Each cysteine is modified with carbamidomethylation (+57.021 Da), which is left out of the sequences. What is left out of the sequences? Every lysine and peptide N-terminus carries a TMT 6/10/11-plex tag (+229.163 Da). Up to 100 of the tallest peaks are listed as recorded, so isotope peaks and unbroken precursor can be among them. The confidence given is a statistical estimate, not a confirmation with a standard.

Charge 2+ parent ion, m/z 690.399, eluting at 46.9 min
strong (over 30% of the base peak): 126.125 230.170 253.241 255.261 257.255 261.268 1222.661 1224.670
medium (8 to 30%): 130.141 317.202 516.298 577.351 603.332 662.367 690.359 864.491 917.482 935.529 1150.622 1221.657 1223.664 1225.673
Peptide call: SQASSINSK (99%)
PTMs: only the fixed ones
Formula: C52[13C]8H104N14[15N]2O20
Monoisotopic mass: 1378.7822 Da
Explained intensity: 30%
Backbone bonds with an ion: 6 of 8
Residues whose order the peaks leave open: S5-I6, S8-K9
Fragment annotation: y3 (577.351); y6 (864.491); y7 (935.529); b1 (317.202); b3 (516.298); b4 (603.332); b7 (917.482); whole tag (230.170); tag reporter (126.125); tag reporter (130.141)

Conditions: The sample was prepared from Mytilus galloprovincialis. Conditions of this sample: run type: fraction series; material: gills; mixed conditions: control, solvent control (acetone) and TDCPP 10 µg/L at 7 and 28 days; extract: high pH reversed-phase peptide fraction; fraction: fraction 5. Enzyme: trypsin. Instrument of acquisition: LTQ Orbitrap Elite.